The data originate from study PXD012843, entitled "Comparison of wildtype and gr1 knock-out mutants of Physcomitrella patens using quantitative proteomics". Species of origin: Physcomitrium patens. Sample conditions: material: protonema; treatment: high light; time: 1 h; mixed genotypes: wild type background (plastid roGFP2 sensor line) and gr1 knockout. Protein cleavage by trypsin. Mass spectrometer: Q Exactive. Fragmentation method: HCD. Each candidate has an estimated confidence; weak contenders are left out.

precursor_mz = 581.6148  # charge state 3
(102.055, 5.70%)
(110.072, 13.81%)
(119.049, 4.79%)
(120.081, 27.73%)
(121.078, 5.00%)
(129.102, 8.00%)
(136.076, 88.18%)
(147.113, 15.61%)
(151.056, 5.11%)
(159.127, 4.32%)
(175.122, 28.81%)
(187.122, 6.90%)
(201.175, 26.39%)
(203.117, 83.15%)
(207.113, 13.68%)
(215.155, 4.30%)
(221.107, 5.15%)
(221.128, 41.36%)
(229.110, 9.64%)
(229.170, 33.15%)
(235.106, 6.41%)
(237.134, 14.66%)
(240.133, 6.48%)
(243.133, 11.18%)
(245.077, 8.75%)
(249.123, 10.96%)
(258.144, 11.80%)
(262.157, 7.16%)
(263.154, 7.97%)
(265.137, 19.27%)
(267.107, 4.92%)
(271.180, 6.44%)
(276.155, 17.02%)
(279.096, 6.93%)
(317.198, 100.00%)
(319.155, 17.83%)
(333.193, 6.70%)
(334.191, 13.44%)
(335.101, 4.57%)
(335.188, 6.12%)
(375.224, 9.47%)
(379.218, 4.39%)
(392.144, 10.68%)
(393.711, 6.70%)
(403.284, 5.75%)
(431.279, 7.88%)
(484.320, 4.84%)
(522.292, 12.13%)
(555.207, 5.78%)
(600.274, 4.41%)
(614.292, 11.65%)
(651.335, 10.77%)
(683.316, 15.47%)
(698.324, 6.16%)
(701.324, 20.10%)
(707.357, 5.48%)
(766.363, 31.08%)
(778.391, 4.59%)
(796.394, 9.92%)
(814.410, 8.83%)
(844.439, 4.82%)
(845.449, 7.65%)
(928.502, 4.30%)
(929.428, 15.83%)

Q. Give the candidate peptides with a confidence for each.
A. TFVHESIYDEFVEK - 99%

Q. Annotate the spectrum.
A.
102.055 imm(E)
110.072 imm(H)
120.081 imm(F)
129.102 y1-H2O+
136.076 imm(Y)
147.113 y1+
221.128 a2+
237.134 VH internal
243.133 b4++
245.077 DE internal
249.123 b2+
258.144 y2-H2O+
267.107 HE internal
276.155 y2+
279.096 YD internal
375.224 y3+
392.144 DEF internal
522.292 y4+
555.207 YDEF internal
614.292 b5+
651.335 y5+
683.316 b6-H2O+
698.324 y11++
701.324 b6+
766.363 y6+
796.394 b7-H2O+
814.410 b7+
929.428 y7+

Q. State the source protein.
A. Aldehyde dehydrogenase domain-containing protein (LOC112281305, A0A2K1KQU3), residues 342 to 355.

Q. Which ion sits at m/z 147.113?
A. That's y1+ at m/z 147.113, in other words the last residue (K), charge 1+.